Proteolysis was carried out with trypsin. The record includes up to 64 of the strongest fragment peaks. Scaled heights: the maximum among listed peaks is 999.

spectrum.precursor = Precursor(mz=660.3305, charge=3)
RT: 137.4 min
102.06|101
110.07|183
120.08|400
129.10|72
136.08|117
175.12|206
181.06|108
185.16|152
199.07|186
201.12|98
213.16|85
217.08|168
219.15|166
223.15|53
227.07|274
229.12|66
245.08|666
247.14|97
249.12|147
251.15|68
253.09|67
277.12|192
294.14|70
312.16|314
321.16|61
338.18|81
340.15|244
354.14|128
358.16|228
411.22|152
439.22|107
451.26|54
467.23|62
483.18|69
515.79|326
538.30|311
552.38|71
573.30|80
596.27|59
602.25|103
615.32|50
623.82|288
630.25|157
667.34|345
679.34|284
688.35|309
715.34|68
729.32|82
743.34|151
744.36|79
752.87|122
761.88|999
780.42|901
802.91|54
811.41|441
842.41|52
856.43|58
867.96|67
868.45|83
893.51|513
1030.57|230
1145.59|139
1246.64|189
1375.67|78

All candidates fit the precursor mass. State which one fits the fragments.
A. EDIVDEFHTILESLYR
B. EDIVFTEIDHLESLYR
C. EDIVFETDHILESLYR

C

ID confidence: very high
Ions assigned:
* 102.06 = a1
* 110.07 = H immonium
* 120.08 = F immonium
* 136.08 = Y immonium
* 175.12 = y1
* 185.16 = internal-IV-CO
* 201.12 = internal-SL
* 213.16 = internal-IV
* 217.08 = a2
* 219.15 = internal-VF-CO
* 223.15 = internal-HI-CO
* 227.07 = b2-H2O
* 229.12 = internal-DI
* 245.08 = b2
* 247.14 = internal-VF
* 249.12 = internal-FE-CO
* 251.15 = internal-HI
* 253.09 = internal-DH
* 277.12 = internal-FE
* 321.16 = y2-NH3
* 338.18 = y2
* 340.15 = b3-H2O
* 354.14 = internal-TDH
* 358.16 = b3
* 439.22 = b4-H2O
* 451.26 = y3
* 467.23 = internal-TDHI
* 483.18 = internal-ETDH
* 515.79 = y8++
* 538.30 = y4
* 573.30 = y9++
* 623.82 = y10++
* 667.34 = y5
* 679.34 = y11-H2O++
* 688.35 = y11++
* 752.87 = y12-H2O++
* 761.88 = y12++
* 780.42 = y6
* 811.41 = y13++
* 867.96 = y14++
* 868.45 = y14++ iso1
* 893.51 = y7
* 1030.57 = y8
* 1145.59 = y9
* 1246.64 = y10
* 1375.67 = y11